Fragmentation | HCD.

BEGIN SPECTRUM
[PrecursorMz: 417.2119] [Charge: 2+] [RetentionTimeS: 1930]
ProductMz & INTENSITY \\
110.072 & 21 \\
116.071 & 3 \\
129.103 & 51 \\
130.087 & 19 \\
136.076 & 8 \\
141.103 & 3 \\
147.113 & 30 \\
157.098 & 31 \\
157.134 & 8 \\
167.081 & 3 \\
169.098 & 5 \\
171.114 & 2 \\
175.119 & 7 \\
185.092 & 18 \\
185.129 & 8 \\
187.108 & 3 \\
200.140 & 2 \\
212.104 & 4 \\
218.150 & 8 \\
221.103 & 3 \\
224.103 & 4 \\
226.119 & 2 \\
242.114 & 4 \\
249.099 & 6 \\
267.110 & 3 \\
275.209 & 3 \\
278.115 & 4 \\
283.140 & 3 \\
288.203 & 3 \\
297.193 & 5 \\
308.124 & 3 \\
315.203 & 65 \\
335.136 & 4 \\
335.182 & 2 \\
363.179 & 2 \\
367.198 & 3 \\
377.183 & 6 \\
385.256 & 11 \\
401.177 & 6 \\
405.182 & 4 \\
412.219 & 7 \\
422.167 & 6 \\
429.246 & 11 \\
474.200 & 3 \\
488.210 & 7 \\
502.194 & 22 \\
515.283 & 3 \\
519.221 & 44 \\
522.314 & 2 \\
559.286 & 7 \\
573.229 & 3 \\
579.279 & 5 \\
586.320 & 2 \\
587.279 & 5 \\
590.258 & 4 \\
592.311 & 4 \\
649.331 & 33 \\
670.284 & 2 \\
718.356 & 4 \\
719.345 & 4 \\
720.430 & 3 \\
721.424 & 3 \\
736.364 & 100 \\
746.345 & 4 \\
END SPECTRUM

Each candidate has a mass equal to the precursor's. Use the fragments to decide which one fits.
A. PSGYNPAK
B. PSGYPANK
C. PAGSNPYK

Answer: A

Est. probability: 0.99
Ions assigned: y1 = 147.113 | y2 = 218.150 | y3 = 315.203 | y4 = 429.246 | y5 = 592.311 | y6 = 649.331 | y7 = 736.364 | b2 = 185.092 | b3 = 242.114 | b4 = 405.182 | b5 = 519.221 | y1-H2O = 129.103 | y1-NH3 = 130.087 | y2-H2O = 200.140 | y3-H2O = 297.193 | y4-NH3 = 412.219 | y7-H2O = 718.356 | b2-H2O = 167.081 | b3-H2O = 224.103 | b5-NH3 = 502.194 | b7-NH3 = 670.284 | a2 = 157.098 | a4 = 377.183 | int PA-CO = 141.103 | int PA = 169.098 | int NP = 212.104 | int YN = 278.115 | int NPA = 283.140 | int SGY = 308.124 | int GYN = 335.136 | int SGYN = 422.167 | imm Y = 136.076